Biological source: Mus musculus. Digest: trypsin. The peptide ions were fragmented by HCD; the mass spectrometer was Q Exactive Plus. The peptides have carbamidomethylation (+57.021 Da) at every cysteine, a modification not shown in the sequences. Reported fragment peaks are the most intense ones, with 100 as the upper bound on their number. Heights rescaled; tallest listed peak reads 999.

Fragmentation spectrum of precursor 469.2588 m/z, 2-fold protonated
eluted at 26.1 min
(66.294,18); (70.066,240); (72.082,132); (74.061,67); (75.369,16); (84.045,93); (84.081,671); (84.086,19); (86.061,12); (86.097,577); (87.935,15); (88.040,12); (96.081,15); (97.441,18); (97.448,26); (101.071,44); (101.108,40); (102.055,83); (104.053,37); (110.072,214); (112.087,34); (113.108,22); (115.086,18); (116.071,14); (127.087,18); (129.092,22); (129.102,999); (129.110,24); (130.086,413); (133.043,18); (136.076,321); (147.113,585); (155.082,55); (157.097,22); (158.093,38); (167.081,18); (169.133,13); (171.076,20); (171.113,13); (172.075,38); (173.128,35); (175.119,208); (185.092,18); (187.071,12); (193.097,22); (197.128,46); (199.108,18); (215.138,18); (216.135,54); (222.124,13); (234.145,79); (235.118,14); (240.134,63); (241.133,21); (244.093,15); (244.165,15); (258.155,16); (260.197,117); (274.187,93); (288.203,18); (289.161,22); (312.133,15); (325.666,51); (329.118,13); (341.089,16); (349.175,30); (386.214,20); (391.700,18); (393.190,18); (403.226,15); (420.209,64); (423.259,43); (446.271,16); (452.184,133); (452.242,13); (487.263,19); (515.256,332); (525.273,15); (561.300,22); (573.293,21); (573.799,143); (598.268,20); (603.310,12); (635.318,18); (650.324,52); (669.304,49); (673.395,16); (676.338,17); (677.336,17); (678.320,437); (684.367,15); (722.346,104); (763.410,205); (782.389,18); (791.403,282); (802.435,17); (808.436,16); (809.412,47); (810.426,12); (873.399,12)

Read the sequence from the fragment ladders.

With m/z 469.2588 and charge 2+, the precursor has a neutral mass of 936.503 Da.

Series: y; read from: C-terminus; start: water plus a proton (19.018):
y1 147.113: +128.095 = K
y2 260.197: +113.084 = L/I
y3 423.259: +163.062 = Y
MH+ minus the last y ion: 514.25 = an unassigned stretch

b ions read from the N-terminal end; the starting point is a proton (1.007):
b2 258.155: +257.148 = a gap that fits E + K, or R + T (order open)
b3 386.214: +128.059 = Q
b4 515.256: +129.042 = E
b5 678.320: +163.064 = Y
b6 791.403: +113.083 = L/I
Remaining mass between the last b ion and MH+ - H2O: 128.10 = K

Partial sequence: [257.148 Da]QEYLK. Leu and Ile weigh the same, so both are written L.

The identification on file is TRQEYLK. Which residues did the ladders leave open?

- TR: calculated 257.149, observed 257.148
Total: 936.503 Da calculated, 936.503 Da from the precursor.

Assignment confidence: 0.85
Matched peaks: 74.061: a1, 84.045: imm E-H2O, 84.081: imm K-NH3, 86.097: imm L/I, 101.071: imm Q, 101.108: imm K, 102.055: imm E, 112.087: imm R-NH3, 129.102: y1-H2O, 130.086: y1-NH3, 136.076: imm Y, 147.113: y1, 258.155: b2, 260.197: y2, 386.214: b3, 423.259: y3, 487.263: a4, 515.256: b4, 650.324: a5, 678.320: b5, 763.410: a6, 791.403: b6